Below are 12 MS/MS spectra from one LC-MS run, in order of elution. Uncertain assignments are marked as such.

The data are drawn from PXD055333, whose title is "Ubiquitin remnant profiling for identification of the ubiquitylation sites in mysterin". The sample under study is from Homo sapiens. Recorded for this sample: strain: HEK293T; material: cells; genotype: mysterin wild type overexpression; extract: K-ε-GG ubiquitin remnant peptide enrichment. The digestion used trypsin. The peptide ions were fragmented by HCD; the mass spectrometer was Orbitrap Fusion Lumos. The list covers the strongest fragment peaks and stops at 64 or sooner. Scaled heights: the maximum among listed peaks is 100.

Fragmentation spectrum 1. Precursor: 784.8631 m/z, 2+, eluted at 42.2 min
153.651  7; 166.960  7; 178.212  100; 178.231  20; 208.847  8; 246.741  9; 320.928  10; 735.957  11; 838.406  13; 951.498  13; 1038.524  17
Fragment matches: 838.406 y5, 951.498 y6 +I, 1038.524 y7 +S
Rank 1: SADEQSIYEK(gg)ER
Estimated confidence: 90%
Elemental formula: C64H101N19O27
Protein match: SWI/SNF-related matrix-associated actin-dependent regulator of chromatin subfamily A containing DEAD/H box 1 (SMARCAD1, Q9H4L7)
Observed mass: 1567.712 Da

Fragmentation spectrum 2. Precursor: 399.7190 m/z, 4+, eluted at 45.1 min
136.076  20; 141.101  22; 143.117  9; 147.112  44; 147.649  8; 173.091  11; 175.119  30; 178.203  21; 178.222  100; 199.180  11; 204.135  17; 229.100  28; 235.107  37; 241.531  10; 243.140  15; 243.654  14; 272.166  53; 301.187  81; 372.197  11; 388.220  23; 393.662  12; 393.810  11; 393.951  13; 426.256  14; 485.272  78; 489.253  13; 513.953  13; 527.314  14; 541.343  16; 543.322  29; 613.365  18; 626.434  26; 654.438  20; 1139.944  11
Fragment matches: 147.112 y1 +K, 204.135 y2 +G, 301.187 y3 +P, 388.220 y4 +S, 485.272 y5 +P, 243.140 y5++, 613.365 y6 +K, 235.107 a2
Rank 1: DFHK(gg)DILKPSPGK
Estimated confidence: 85%
Lower-ranked matches: DFHKDILK(gg)PSPGK 15%
Elemental formula: C72H114N20O21
Protein match: Sodium- and chloride-dependent taurine transporter (SLC6A6, P31641)
Observed mass: 1594.847 Da

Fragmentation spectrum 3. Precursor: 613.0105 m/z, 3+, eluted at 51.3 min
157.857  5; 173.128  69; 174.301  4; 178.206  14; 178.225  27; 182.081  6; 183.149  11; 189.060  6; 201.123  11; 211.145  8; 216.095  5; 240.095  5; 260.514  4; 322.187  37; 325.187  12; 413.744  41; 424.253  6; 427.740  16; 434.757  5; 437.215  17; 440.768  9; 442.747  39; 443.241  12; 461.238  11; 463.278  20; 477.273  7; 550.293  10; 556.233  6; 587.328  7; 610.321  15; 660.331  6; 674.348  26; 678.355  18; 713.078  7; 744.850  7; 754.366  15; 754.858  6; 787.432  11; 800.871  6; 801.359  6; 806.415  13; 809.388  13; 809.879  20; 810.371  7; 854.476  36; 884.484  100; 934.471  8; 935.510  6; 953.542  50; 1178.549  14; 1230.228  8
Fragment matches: 461.238 y4, 674.348 y6 +NV, 787.432 y7 +L, 884.484 y8 +P, 442.747 y8++, 854.476 b7, 427.740 b7++, 953.542 b8 +V, 477.273 b8++, 325.187 internal PLN, 424.253 internal VPLN, 610.321 internal PLNVAD
Rank 1: K(gg)ESKGPIVPLNVADQK
Estimated confidence: 50%
Lower-ranked matches: KESK(gg)GPIVPLNVADQK 40%
Protein match: Solute carrier family 12 member 2 (SLC12A2, P55011)
Observed mass: 1836.010 Da

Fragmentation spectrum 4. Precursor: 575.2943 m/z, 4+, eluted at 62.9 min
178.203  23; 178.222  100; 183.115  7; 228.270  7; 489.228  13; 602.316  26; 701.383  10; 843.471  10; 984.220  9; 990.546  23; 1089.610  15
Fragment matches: 843.471 y6, 990.546 y7 +F, 1089.610 y8 +V, 489.228 b5, 602.316 b6 +I, 701.383 b7 +V
Rank 1: KSSGEIVYC(cam)GQVFEK(gg)SPLR
Estimated confidence: 90%
Elemental formula: C100H160N28O32S
Protein match: Large ribosomal subunit protein eL20 (RPL18A, Q02543)
Observed mass: 2297.148 Da

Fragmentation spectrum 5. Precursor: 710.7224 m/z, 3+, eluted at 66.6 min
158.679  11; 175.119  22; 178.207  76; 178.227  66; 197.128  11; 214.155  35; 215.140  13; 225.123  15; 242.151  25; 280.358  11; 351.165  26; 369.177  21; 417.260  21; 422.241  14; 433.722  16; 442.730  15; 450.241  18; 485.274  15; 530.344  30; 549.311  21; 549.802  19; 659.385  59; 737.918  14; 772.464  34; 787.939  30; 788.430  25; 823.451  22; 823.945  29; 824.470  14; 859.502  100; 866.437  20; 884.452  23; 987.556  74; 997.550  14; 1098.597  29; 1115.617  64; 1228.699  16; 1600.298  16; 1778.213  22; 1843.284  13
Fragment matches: 175.119 y1 +R, 417.260 y2 +K(gg), 530.344 y3 +L, 659.385 y4 +E, 772.464 y5 +L, 859.502 y6 +S, 987.556 y7 +Q, 1115.617 y8 +Q, 1228.699 y9 +L, 787.939 y13++, 823.451 y14++ +A, 242.151 b2 +QL, 485.274 b5 +GSV, 1098.597 y8-NH3, 549.311 y8-H2O++, 549.802 y8-NH3++, 225.123 b2-NH3, 369.177 b4-NH3, 884.452 b10-H2O, 997.550 b11-H2O, 214.155 a2, 197.128 internal TL-H2O, 215.140 internal TL
Rank 1: QLGSVATGSTLQQSLELK(gg)R
Estimated confidence: 99%
Elemental formula: C89H156N28O32
Protein match: Gamma-tubulin complex component 2 (TUBGCP2, Q9BSJ2)
Observed mass: 2129.145 Da

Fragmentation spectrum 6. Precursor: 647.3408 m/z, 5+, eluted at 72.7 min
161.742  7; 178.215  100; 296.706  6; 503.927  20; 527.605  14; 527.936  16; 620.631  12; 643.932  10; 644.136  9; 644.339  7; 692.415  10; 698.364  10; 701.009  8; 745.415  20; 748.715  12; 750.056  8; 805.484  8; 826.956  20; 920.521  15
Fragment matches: 692.415 y5, 805.484 y6 +I, 920.521 y7 +D, 745.415 y12++, 826.956 y13++ +Y, 750.056 y19+++, 698.364 b11++, 503.927 b12+++ +N, 527.605 b13+++ +A, 701.009 b17+++, 643.932 p-NH3^5, 527.936 b13+++ 13C, 644.136 p-NH3^5 13C, 644.339 p-NH3^5 13C2
Rank 1: K(gg)YVKNTHATTHNAYDLEVIDIFKIER
Estimated confidence: 45%
Lower-ranked matches: KYVK(gg)NTHATTHNAYDLEVIDIFKIER 45%
Protein match: Poly [ADP-ribose] polymerase 1 (PARP1, P09874)
Observed mass: 3231.668 Da

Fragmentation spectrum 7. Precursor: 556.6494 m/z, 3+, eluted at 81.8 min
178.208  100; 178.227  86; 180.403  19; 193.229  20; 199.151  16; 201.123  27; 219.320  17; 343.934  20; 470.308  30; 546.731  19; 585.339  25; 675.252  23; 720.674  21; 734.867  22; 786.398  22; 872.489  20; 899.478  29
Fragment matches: 470.308 y4, 585.339 y5 +D, 786.398 b6, 899.478 b7 +L
Rank 1: K(gg)LDVTDLLADPVVR
Estimated confidence: 90%
Elemental formula: C73H126N20O24
Protein match: Stearoyl-CoA desaturase 5 (SCD5, Q86SK9)
Observed mass: 1666.926 Da

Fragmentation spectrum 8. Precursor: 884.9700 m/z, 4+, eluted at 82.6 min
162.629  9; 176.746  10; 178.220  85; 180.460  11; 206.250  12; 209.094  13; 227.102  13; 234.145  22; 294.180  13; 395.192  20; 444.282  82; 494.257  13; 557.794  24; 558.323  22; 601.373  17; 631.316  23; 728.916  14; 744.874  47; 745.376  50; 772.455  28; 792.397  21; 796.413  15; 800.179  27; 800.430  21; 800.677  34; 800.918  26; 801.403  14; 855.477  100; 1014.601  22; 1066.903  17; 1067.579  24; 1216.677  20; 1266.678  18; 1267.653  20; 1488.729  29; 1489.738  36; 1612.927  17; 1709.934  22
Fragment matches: 234.145 y2 +SK, 444.282 y4 +PL, 772.455 y7 +SQI, 1014.601 y8 +K(gg), 558.323 y9++ +T, 1216.677 y10 +T, 1709.934 y15, 855.477 y15++, 227.102 b2 +EP, 209.094 b2-H2O, 792.397 b13-NH3++, 395.192 internal PPAE, 494.257 internal PPAEV
Rank 1: EPLPPIQQHIWNM(ox)LNPPAEVTTK(gg)SQIPLSK
Estimated confidence: 90%
Elemental formula: C159H254N42O47S
Protein match: X-ray repair cross-complementing protein 5 (XRCC5, P13010)
Observed mass: 3535.851 Da

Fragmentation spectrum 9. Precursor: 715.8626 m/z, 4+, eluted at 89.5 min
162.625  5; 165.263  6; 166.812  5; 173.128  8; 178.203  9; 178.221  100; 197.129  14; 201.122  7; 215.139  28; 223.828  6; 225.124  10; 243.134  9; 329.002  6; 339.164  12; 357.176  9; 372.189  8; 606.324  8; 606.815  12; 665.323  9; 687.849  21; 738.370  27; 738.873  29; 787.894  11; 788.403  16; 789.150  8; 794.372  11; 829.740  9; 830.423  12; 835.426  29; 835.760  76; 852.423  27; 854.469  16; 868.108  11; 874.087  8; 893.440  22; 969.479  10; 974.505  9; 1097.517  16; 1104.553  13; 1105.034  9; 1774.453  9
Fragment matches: 854.469 y7, 969.479 y8 +D, 687.849 y11++ +YEL, 738.370 y12++ +T, 787.894 y13++ +V, 852.423 y14++ +E, 835.426 y20+++, 243.134 b2 +EL, 357.176 b3 +N, 225.124 b2-H2O, 339.164 b3-H2O, 215.139 a2, 738.873 y12++ 13C, 788.403 y13++ 13C, 835.760 y20+++ 13C
Rank 1: ELNPSLNFK(gg)EVTYELDHPGFQIR
Estimated confidence: 90%
Elemental formula: C129H194N34O40
Protein match: CCR4-NOT transcription complex subunit 1 (CNOT1, A5YKK6)
Observed mass: 2859.421 Da

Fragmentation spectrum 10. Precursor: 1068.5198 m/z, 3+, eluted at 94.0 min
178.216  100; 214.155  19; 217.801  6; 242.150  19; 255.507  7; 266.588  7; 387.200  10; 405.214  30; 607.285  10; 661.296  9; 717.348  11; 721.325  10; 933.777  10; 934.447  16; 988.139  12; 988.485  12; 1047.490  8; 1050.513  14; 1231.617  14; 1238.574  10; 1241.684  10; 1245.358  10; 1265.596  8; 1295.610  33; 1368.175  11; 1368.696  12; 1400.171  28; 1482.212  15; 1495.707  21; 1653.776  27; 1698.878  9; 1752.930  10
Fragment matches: 607.285 y5, 721.325 y6 +N, 1050.513 y8 +SK(gg), 1238.574 y10 +ST, 1295.610 y11 +G, 1495.707 y13 +SL, 1653.776 y15 +SA, 1400.171 y25++, 933.777 y25+++, 988.139 y26+++ +Y, 242.150 b2 +QL, 405.214 b3 +Y, 1368.175 y25-CH4SO++, 387.200 b3-H2O, 214.155 a2
Rank 1: QLYPSC(cam)SFIQNLVSASLGSTSK(gg)NTSPM(ox)R
Estimated confidence: 90%
Elemental formula: C135H219N39O47S2
Protein match: Baculoviral IAP repeat-containing protein 2 (BIRC2, Q13490)
Observed mass: 3202.538 Da

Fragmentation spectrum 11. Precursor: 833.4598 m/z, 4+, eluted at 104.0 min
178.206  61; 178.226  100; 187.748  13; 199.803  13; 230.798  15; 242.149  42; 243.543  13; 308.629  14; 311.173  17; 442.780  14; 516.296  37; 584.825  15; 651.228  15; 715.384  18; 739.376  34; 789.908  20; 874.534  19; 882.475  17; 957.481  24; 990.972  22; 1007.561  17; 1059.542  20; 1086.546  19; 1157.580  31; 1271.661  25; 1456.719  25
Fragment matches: 516.296 y4, 715.384 y6 +AQ, 957.481 y8 +NQ, 1086.546 y9 +E, 1157.580 y10 +A, 1456.719 y12 +WL, 882.475 y22+++, 242.149 b2 +LQ, 311.173 b3-H2O
Rank 1: LQSLPFALTHLNLK(gg)ALWLAENQAQPMLR
Estimated confidence: 90%
Elemental formula: C152H244N42O40S
Protein match: Protein scribble homolog (SCRIB, Q14160)
Observed mass: 3329.810 Da

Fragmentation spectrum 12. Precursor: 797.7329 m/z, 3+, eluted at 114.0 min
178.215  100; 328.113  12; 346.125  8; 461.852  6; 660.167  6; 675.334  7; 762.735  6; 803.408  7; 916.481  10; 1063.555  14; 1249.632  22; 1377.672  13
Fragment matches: 675.334 y4, 803.408 y5 +Q, 916.481 y6 +L, 1063.555 y7 +F, 1249.632 y8 +W, 1377.672 y9 +Q, 346.125 b3 +DTE, 328.113 b3-H2O
Rank 1: DTELAEELLQWFLQEEK(gg)R
Estimated confidence: 90%
Elemental formula: C106H163N27O36
Protein match: Clathrin heavy chain 1 (CLTC, Q00610)
Observed mass: 2390.177 Da